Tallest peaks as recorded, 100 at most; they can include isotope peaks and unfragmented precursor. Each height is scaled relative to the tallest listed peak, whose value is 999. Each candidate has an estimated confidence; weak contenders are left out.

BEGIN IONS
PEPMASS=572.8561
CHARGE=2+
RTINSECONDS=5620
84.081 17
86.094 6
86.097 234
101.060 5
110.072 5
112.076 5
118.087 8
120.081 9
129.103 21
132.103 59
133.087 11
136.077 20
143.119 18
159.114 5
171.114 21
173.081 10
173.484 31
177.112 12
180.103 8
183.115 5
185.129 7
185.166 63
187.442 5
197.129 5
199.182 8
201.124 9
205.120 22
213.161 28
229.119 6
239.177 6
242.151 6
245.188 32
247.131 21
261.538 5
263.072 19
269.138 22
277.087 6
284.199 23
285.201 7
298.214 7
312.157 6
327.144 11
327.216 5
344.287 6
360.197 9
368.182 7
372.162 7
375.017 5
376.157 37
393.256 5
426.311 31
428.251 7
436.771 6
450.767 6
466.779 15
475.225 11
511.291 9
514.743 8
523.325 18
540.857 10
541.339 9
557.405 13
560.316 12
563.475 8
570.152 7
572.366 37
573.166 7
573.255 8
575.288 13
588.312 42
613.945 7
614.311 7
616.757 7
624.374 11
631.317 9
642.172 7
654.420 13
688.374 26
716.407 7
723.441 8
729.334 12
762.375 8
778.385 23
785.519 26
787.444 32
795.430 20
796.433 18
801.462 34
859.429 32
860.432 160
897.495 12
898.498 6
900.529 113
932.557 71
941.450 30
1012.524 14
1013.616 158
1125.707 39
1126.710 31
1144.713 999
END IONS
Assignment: VLM[Oxidation]DLKALLL, probability 99%
Matched intensity: 66%
Bond coverage: 9 of 9
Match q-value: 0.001
Protein match: Probable ATP-dependent RNA helicase DDX41 (DDX41, Q9UJV9)
Observed mass: 1143.698 Da
Explained peaks: 84.081 imm. K-NH3, 86.097 imm. L/I, 132.103 y1+, 185.166 a2+, 213.161 b2+, 245.188 y2+, 298.214 internal ALL, 360.197 b3+, 376.157 internal LM[Oxidation]D, 426.311 internal LKAL, 428.251 internal DLKA, 450.767 b8++, 466.779 y8++, 475.225 b4+, 523.325 y9++, 540.857 precursor-CH4SO++, 557.405 y5+, 560.316 a5+, 588.312 b5+, 716.407 b6+, 723.441 b7-CH4SO+, 785.519 y7+, 787.444 b7+, 900.529 b8+, 932.557 y8+, 1013.616 b9+, 1144.713 precursor+

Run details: This sample is of Homo sapiens origin. Recorded for this sample: run type: fraction series; strain: SK-N-MC expressing HLA-A*02:01; material: cells; health: Ewing sarcoma; treatment: untreated; extract: HLA class I peptides (bb7.2 immunoprecipitation); fraction: 2. The peptides were analyzed without enzymatic digestion. Mass spectrometer used: Orbitrap Fusion.